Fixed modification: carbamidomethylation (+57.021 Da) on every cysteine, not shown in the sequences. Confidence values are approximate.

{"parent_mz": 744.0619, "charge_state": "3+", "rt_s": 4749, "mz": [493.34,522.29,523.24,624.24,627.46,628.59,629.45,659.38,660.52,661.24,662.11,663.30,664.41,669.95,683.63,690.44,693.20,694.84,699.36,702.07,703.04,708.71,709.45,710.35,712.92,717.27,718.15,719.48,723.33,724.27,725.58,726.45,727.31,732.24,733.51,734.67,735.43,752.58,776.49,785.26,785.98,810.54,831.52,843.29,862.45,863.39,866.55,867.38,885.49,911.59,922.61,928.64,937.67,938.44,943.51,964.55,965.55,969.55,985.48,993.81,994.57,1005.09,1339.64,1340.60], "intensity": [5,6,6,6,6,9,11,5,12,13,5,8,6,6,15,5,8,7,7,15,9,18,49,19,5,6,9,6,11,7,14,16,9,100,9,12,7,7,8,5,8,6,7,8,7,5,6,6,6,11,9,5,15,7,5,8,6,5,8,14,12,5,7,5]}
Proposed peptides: {"GFADAAQAPELFTTTPALAIPK": 0.90}
Chemical formula: C103H160N24O31
Calculated monoisotopic mass: 2229.1681 Da
Precursor mass error: -1.9 ppm
Explained intensity: 36%
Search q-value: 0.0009
Order not fixed by the main ion series: G1-Q7, P9-T13, P16-A19, P21-K22
Peak labels: 732.24 b8 | 709.45 y7 | 710.35 y7 M+1 | 937.67 b19²⁺ | 993.81 b20²⁺ | 661.24 b7 | 660.52 b13²⁺ | 911.59 y9 | 810.54 y8 | 662.11 b7 M+1

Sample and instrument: Proteins were subjected to digestion with trypsin. For these spectra the fragmentation method was CID. Expect fragment mass errors of up to 0.5 m/z.